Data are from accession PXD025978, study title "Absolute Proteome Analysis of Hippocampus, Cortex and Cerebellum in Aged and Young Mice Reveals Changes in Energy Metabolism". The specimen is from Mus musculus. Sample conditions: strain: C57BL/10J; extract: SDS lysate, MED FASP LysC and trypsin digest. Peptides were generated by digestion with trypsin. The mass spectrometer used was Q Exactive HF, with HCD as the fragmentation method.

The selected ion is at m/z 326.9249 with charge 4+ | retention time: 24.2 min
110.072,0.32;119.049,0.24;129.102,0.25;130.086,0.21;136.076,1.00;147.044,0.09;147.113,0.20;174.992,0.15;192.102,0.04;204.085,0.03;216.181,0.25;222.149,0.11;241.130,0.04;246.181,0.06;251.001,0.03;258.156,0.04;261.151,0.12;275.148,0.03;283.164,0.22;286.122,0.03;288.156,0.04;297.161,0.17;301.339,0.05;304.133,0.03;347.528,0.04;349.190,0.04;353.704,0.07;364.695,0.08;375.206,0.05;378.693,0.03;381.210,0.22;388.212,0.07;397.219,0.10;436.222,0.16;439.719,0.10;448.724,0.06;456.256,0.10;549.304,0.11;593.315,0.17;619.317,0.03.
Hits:
  YTRPTHLSCVK, probability 0.99
Formula: C57H93N17O16S | Precursor error: -0.2 ppm | Cleavages seen: 8 of 10 | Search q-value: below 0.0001 | Taxon: Mus musculus | Order taken from the database: R3-T5
Labelled peaks:
110.072,0.32 "immonium H";119.049,0.24 "none";129.102,0.25 "y(1)-H2O";130.086,0.21 "y(1)-NH3";136.076,1.00 "immonium Y";147.044,0.09 "none";147.113,0.20 "y(1)";174.992,0.15 "none";192.102,0.04 "none";204.085,0.03 "none";216.181,0.25 "none";222.149,0.11 "none";241.130,0.04 "none";246.181,0.06 "y(2)";251.001,0.03 "none";258.156,0.04 "int(TR)";261.151,0.12 "none";275.148,0.03 "none";283.164,0.22 "none";286.122,0.03 "int(LSC-H2O)";288.156,0.04 "none";297.161,0.17 "none";301.339,0.05 "none";304.133,0.03 "int(LSC)";347.528,0.04 "y(9)^3";349.190,0.04 "y(3)";353.704,0.07 "none";364.695,0.08 "none";375.206,0.05 "none";378.693,0.03 "b(6)^2";381.210,0.22 "y(10)^3";388.212,0.07 "none";397.219,0.10 "none";436.222,0.16 "y(4)";439.719,0.10 "none";448.724,0.06 "none";456.256,0.10 "int(TRPT)";549.304,0.11 "y(5)";593.315,0.17 "none";619.317,0.03 "b(5)".